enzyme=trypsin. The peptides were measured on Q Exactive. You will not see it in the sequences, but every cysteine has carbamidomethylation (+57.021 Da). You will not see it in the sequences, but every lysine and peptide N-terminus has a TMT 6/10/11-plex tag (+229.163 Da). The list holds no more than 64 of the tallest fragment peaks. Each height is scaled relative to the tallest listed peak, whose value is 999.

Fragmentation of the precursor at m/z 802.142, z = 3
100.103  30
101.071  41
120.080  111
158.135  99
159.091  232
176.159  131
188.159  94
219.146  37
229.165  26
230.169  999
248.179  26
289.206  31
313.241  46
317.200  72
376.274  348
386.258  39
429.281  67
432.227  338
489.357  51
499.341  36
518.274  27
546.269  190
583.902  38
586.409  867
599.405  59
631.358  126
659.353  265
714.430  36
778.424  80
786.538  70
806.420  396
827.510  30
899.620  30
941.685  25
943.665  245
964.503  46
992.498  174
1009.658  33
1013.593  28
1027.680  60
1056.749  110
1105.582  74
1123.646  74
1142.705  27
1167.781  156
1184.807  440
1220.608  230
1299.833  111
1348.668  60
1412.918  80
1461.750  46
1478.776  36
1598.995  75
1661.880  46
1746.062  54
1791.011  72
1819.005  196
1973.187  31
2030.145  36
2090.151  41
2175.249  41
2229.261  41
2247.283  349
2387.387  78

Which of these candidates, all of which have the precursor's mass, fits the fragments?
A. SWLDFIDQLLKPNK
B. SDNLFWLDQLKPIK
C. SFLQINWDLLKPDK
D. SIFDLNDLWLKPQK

SDNLFWLDQLKPIK, option B.

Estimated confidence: 0.99
Assigned peaks: 101.07 immonium Q, 120.08 immonium F, 159.09 immonium W, 230.17 cleaved tag, 289.21 a1, 317.20 b1, 376.27 y1, 432.23 b2, 489.36 y2, 518.27 a3, 546.27 b3, 586.41 y3, 599.41 int(QLK), 631.36 a4, 659.35 b4, 714.43 int(DQLK), 778.42 a5, 806.42 b5, 943.67 y4, 964.50 a6, 992.50 b6, 1056.75 y5, 1105.58 b7, 1167.78 y6-NH3, 1184.81 y6, 1220.61 b8, 1299.83 y7, 1348.67 b9, 1412.92 y8, 1461.75 b10, 1599.00 y9, 1746.06 y10, 1791.01 a11, 1819.01 b11, 1973.19 y12